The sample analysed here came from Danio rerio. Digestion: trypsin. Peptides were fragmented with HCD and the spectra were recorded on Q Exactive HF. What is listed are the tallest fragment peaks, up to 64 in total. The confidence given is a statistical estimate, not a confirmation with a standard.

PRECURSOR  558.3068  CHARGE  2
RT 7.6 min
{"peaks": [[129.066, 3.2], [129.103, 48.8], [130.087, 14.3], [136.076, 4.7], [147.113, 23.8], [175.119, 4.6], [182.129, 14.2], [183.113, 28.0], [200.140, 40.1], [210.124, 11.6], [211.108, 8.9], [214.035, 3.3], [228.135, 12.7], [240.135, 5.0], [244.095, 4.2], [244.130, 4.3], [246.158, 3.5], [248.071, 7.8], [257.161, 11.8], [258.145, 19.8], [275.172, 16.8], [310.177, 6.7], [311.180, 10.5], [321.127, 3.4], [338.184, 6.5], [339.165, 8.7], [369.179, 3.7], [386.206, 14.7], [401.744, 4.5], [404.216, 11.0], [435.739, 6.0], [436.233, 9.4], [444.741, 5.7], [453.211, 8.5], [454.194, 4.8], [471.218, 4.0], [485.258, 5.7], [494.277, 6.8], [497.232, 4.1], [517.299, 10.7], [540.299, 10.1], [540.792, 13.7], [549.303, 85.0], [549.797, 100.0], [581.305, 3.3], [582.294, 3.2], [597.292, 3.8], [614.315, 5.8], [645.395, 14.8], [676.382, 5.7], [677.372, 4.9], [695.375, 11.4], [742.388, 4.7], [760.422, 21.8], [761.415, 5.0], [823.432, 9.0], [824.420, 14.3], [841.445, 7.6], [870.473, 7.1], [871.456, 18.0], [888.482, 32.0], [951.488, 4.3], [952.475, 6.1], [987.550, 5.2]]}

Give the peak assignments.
[(147.113, "y1"), (275.172, "y2"), (404.216, "y3"), (517.299, "y4"), (645.395, "y5"), (760.422, "y6"), (888.482, "y7"), (444.741, "y7++"), (987.550, "y8"), (494.277, "y8++"), (228.135, "b2"), (471.218, "b4"), (841.445, "b7"), (485.258, "b8++"), (129.103, "y1-H2O"), (130.087, "y1-NH3"), (257.161, "y2-H2O"), (258.145, "y2-NH3"), (386.206, "y3-H2O"), (870.473, "y7-H2O"), (871.456, "y7-NH3"), (435.739, "y7-H2O++"), (436.233, "y7-NH3++"), (210.124, "b2-H2O"), (211.108, "b2-NH3"), (338.184, "b3-H2O"), (339.165, "b3-NH3"), (453.211, "b4-H2O"), (454.194, "b4-NH3"), (581.305, "b5-H2O"), (582.294, "b5-NH3"), (695.375, "b6-NH3"), (823.432, "b7-H2O"), (824.420, "b7-NH3"), (951.488, "b8-H2O"), (952.475, "b8-NH3"), (200.140, "a2"), (549.303, "prec-H2O++"), (549.797, "prec-NH3++"), (244.095, "int QD"), (244.130, "int DK")]

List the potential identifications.
1) QVQDKIEQK, 99%

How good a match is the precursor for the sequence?
The expected m/z is 558.3064, making the error +0.7 ppm.

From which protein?
Transgelin (tagln, A0A8M9QHD6), residues 20 to 28.